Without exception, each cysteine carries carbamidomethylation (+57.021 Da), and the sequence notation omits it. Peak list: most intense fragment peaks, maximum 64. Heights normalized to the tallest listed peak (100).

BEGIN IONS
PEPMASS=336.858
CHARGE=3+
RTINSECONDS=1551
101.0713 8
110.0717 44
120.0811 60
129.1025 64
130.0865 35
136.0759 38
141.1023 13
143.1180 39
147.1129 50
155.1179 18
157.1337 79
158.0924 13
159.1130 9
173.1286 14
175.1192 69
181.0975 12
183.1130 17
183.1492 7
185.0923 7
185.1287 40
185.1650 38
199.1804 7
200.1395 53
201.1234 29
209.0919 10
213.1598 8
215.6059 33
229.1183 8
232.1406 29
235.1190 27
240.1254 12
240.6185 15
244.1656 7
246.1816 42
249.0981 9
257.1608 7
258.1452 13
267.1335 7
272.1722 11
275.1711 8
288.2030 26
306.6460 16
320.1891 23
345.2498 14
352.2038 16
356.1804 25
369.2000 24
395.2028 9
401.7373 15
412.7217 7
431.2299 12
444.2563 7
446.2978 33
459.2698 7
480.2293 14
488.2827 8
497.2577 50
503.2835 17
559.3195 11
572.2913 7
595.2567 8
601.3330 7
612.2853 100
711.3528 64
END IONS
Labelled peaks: y1 +R at 175.12; y2 +G at 232.14; y3 +H at 369.20; y4 +Q at 497.26; y5 +D at 612.29; y5++ at 306.65; y6 +V at 711.35; y6++ at 356.18; y7++ +L at 412.72; b2 +IA at 185.13; y1-NH3 at 158.09; y4-NH3 at 480.23; y4-NH3++ at 240.62; y5-NH3 at 595.26; a2 at 157.13; immonium Q at 101.07; immonium H at 110.07
Peptide: IALVDQHGR
Probability correct: 0.99
Molecular formula: C43H73N15O13
Theoretical neutral mass: 1007.5512 Da
Backbone bonds with an ion: 7 of 8
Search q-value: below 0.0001
From protein: Malonate--CoA ligase ACSF3, mitochondrial (ACSF3, Q4G176)
Protein's organism: Homo sapiens
Neutral mass: 1007.552 Da
Residues the ladder does not order: I1-A2

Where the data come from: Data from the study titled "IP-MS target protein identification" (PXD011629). Recorded for this sample: material: SDS-PAGE gel band of immunoprecipitate; treatment: immunoprecipitation with monoclonal antibody; extract: antibody pull-down, in-gel digest. Digestion was done with trypsin. Fragmentation method: HCD.